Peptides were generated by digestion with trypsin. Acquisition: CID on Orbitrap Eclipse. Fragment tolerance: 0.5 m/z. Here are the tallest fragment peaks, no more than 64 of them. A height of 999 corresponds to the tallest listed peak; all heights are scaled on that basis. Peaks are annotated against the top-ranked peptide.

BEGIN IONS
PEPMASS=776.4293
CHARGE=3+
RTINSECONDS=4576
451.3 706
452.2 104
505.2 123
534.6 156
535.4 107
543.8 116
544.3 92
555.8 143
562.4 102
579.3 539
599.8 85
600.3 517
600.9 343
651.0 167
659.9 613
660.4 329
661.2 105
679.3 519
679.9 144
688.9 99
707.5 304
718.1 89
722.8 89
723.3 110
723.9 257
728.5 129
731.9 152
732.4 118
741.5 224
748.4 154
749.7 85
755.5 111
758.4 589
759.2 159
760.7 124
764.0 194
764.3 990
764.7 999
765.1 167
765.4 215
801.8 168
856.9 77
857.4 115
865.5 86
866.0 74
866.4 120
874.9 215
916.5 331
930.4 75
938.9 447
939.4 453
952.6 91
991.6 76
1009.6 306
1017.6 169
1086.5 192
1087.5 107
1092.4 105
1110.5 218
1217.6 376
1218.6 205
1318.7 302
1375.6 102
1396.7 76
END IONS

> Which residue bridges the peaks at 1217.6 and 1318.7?
Gap 101.1: threonine (T), residue mass 101.0.

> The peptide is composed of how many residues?
16 residues long.

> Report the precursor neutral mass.
2326.266 Da, the result of (m/z minus 1.00728) times 3.

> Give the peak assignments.
451.3 is y(1) +K[TMTpro], 579.3 is y(2) +Q, 707.5 is y(3) +Q, 764.7 is y(4) +G, 865.5 is y(5) +T, 952.6 is y(6) +S, 1009.6 is y(7) +G, 1110.5 is y(8) +T, 555.8 is y(8)++, 857.4 is y(14)++, 728.5 is b(3) +[TMTpro]-FYI, 916.5 is b(5) +ST, 1017.6 is b(6) +T, 1217.6 is b(8) +SI, 1318.7 is b(9) +T, 659.9 is b(9)++, 1375.6 is b(10) +G, 731.9 is b(11)++ +S, 874.9 is b(14)++ +TGQ, 939.4 is b(15)++ +Q, 562.4 is y(2)-NH3, 991.6 is y(7)-H2O, 1086.5 is b(7)-H2O, 600.3 is b(8)-H2O++, 651.0 is b(9)-H2O++, 679.3 is b(10)-H2O++, 866.0 is b(14)-H2O++, 1087.5 is b(7)-H2O 13C, 1218.6 is b(8) 13C

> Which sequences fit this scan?
[TMTpro]-FYISTTSITGSTGQQK[TMTpro]
Probability: 0.99
Competing matches: none

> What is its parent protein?
Pyrrolo-quinoline quinone repeat domain-containing protein (KY5_3346c, A0A291QA89), residues 571 to 586.

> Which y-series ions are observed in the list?
y1, y2, y3, y4, y5, y6, y7, y8 and y14.